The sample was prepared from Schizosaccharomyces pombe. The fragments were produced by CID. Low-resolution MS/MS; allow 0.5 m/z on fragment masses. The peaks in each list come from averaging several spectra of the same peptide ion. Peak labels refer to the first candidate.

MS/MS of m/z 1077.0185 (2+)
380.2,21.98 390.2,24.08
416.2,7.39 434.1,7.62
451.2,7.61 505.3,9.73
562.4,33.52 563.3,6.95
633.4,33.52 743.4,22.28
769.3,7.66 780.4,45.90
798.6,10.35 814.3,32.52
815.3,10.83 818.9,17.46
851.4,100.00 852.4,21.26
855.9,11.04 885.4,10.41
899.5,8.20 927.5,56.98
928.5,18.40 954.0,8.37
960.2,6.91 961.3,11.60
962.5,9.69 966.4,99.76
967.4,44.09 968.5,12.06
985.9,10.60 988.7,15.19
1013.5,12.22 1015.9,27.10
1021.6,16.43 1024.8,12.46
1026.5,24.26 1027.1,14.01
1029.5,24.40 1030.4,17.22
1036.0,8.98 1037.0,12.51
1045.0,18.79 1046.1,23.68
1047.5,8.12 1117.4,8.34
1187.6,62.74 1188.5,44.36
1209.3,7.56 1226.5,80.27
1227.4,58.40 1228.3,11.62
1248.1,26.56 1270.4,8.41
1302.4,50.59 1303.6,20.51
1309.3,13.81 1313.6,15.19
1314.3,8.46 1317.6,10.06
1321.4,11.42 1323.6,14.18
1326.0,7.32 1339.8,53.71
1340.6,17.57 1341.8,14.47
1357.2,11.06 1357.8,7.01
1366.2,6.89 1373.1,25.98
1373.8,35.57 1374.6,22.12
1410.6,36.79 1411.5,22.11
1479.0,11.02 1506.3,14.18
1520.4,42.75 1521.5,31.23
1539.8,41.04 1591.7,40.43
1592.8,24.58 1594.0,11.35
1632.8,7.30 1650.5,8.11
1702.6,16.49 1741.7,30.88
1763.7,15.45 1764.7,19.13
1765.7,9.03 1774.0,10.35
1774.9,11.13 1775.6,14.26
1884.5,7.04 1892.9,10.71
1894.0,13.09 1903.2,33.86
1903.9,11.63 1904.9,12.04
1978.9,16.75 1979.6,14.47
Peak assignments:
380.2  b3
390.2  y3
434.1  b4-NH3
451.2  b4
505.3  y4
562.4  y5
563.3  y5 iso1
633.4  y6
743.4  b6
780.4  y7
814.3  b7
815.3  b7 iso1
851.4  y8
852.4  y8 iso1
899.5  a8
927.5  b8
928.5  b8 iso1
966.4  y9
967.4  y9 iso1
1187.6  b10
1188.5  b10 iso1
1226.5  y11
1227.4  y11 iso1
1302.4  b11
1303.6  b11 iso1
1339.8  y12
1373.8  b12
1410.6  y13
1411.5  y13 iso1
1539.8  y14
1591.7  b14
1592.8  b14 iso1
1702.6  y15
1763.7  b16
1764.7  b16 iso1
1774.0  y16
1774.9  y16 iso1
1903.2  y17
1978.9  b18
ID: LHEAYEALFLDAFAGDQSR 99%
Monoisotopic mass: 2152.0225 Da | Bond coverage: 15 of 18 | From protein: Glucose-6-phosphate 1-dehydrogenase (zwf1, O00091) | Location: 413-431